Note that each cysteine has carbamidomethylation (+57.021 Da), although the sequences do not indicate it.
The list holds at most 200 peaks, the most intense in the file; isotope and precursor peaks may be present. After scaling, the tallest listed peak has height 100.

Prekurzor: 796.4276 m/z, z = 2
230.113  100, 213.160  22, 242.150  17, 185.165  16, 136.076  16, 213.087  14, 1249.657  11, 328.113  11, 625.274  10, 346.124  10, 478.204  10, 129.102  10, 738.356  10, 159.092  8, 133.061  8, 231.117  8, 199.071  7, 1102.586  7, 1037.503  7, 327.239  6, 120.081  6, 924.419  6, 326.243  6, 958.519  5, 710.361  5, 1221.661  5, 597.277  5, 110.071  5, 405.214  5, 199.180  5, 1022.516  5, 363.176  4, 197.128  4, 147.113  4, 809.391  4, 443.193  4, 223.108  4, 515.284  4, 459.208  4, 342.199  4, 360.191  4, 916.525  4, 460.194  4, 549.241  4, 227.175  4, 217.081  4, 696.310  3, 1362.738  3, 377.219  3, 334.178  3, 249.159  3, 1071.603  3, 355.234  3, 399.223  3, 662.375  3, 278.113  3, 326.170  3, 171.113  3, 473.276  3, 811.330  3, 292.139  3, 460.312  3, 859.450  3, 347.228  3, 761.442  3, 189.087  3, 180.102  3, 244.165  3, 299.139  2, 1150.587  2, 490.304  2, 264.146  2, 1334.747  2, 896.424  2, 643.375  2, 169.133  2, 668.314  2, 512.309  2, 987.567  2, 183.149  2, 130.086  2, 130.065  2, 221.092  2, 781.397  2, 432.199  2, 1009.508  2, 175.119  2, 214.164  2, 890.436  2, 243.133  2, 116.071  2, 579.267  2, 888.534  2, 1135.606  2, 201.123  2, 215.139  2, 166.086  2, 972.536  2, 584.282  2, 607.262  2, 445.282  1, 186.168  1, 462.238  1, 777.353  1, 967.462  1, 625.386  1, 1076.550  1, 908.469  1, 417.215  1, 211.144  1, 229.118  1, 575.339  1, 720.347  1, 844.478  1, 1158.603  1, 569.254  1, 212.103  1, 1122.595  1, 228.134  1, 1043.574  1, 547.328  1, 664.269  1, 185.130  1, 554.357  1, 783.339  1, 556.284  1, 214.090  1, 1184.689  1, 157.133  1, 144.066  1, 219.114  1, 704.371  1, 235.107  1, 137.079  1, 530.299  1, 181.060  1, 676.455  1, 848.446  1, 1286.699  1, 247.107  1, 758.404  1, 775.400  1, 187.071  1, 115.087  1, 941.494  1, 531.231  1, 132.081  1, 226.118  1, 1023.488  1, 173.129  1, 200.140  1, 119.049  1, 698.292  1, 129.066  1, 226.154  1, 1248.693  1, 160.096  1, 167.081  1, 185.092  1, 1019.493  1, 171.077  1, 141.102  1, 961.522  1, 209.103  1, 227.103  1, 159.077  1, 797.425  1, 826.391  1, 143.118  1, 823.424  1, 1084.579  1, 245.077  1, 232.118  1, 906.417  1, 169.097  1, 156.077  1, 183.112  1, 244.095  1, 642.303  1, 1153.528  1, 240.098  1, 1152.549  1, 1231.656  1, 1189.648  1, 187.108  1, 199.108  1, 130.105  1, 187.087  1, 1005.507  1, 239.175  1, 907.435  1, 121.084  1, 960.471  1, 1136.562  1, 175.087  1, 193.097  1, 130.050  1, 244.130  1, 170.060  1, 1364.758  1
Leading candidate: VIILDAPGHADFIPN
Match probability: 0.98
Modifications: none; Elemental formula: C74H114N18O21; Precursor mass error: +0.0 ppm; Bonds covered: 11 of 14; Precursor neutral mass: 1590.841 Da; Peptide ends: one end was not made by the enzyme
What each peak is:
| m/z | ion |
|---|---|
| 110.071 | imm. H |
| 120.081 | imm. F |
| 121.084 | imm. F iso1 |
| 133.061 | y(1) |
| 185.165 | a(2) |
| 186.168 | a(2) iso1 |
| 212.103 | y(2)-H2O |
| 213.087 | y(2)-NH3 |
| 213.160 | b(2) |
| 214.090 | y(2)-NH3 iso1 |
| 214.164 | b(2) iso1 |
| 226.118 | internal-APG |
| 230.113 | y(2) |
| 231.117 | y(2) iso1 |
| 232.118 | y(2) iso2 |
| 292.139 | internal-PGH |
| 326.170 | y(3)-NH3 |
| 326.243 | b(3) |
| 342.199 | internal-ILD |
| 363.176 | internal-APGH |
| 478.204 | internal-PGHAD |
| 554.357 | b(5) |
| 625.274 | internal-PGHADF |
| 625.386 | b(6) |
| 888.534 | a(9) |
| 916.525 | b(9) |
| 967.462 | y(9) |
| 987.567 | b(10) |
| 1084.579 | b(11)-H2O |
| 1102.586 | b(11) |
| 1153.528 | y(11) |
| 1221.661 | a(12) |
| 1231.656 | b(12)-H2O |
| 1249.657 | b(12) |
| 1334.747 | a(13) |
| 1362.738 | b(13) |

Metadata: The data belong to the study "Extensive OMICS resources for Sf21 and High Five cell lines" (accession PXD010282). Organisms in this study: Spodoptera frugiperda and Trichoplusia ni. Recorded for this sample: strain: Sf21; material: cells; extract: tryptic peptides, high pH reversed-phase prefractionated; method: MaxQuant Andromeda peak list, HCD FTMS. Digestion enzyme: trypsin. Peaks come from MaxQuant's processed lists, in which most multiply charged fragments are given as 1+.